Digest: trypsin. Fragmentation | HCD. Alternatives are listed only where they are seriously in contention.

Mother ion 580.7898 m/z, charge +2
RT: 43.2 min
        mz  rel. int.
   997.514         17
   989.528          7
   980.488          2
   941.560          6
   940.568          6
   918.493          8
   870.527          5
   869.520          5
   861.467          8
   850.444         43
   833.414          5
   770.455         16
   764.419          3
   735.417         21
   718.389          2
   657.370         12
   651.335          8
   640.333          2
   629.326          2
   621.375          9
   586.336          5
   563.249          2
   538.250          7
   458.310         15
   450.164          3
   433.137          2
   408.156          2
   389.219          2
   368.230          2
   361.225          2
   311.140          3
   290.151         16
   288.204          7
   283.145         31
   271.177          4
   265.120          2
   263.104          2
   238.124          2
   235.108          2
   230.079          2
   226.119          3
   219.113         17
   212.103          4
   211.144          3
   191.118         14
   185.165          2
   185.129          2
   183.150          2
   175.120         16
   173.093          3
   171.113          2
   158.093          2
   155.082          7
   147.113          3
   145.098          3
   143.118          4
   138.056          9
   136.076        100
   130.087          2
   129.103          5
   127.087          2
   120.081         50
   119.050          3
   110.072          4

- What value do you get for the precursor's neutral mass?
  A neutral mass of 1159.565 Da follows from (m/z − 1.00728) × 2.

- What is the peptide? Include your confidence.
  YFDNYGIIR - 99%

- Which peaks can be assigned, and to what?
  120.08 Imm-F, 136.08 Imm-Y, 143.12 internal-GI-28, 158.09 y1-17, 171.11 internal-GI, 175.12 y1, 230.08 internal-DN, 235.11 internal-FD-28, 263.10 internal-FD, 271.18 y2-17, 283.15 a2, 288.20 y2, 311.14 b2, 408.16 b3-18, 450.16 internal-DNYG, 458.31 y4, 621.38 y5, 718.39 y6-17, 735.42 y6, 833.41 y7-17, 850.44 y7, 980.49 y8-17, 997.51 y8
Probable co-eluting peptide: AFAVLANSPLR (2+), giving 219.11 b2, 290.15 b3, 389.22 b4, 586.34 y5, 657.37 y6, 770.46 y7, 869.52 y8